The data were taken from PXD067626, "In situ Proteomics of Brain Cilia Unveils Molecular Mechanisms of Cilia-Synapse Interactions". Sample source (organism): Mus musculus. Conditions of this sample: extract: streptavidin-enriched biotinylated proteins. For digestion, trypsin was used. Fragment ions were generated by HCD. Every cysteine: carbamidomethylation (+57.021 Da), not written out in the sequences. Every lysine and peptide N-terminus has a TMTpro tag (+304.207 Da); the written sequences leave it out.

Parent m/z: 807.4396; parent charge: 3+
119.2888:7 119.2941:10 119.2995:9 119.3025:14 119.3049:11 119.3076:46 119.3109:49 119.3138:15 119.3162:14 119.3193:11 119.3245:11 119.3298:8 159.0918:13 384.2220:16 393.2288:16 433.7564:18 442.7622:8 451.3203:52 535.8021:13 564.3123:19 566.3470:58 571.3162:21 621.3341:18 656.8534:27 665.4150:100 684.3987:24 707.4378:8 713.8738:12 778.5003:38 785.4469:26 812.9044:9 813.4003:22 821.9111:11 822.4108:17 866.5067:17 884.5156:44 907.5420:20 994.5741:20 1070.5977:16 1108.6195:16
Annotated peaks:
| m/z | ion |
|---|---|
| 159.09 | Imm-W |
| 384.22 | b_4-H2O^2 |
| 393.23 | b_4^2 |
| 433.76 | b_5-H2O^2 |
| 442.76 | b_5^2 |
| 451.32 | y_1 |
| 535.80 | b_6^2 |
| 564.31 | b_7^2 |
| 566.35 | y_2 |
| 571.32 | b_2 |
| 621.33 | b_8^2 |
| 656.85 | b_9^2 |
| 665.42 | y_3 |
| 684.40 | b_3 |
| 713.87 | b_10^2 |
| 778.50 | y_4 |
| 785.45 | b_4 |
| 812.90 | b_12-H2O^2 |
| 813.40 | b_12-NH3^2 |
| 821.91 | b_12^2 |
| 822.41 | b_12^2 iso1 |
| 866.51 | b_5-H2O |
| 884.52 | b_5 |
| 907.54 | y_5 |
| 994.57 | y_6 |
| 1070.60 | b_6 |
| 1108.62 | y_7 |
Assignment: EHLTVWGNANSEIVDK, 99%
Modifications: only the fixed ones; Molecular formula: C95[13C]14H172N24[15N]4O33; Monoisotopic mass: 2419.2993 Da; Error: -0.9 ppm; Share of listed intensity explained: 76%; Bonds covered: 14 of 15; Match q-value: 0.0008; From protein: Lysophospholipase D GDPD1 (Gdpd1, Q9CRY7); Residues: 173-188; Species: Mus musculus; Measured neutral mass: 2419.297 Da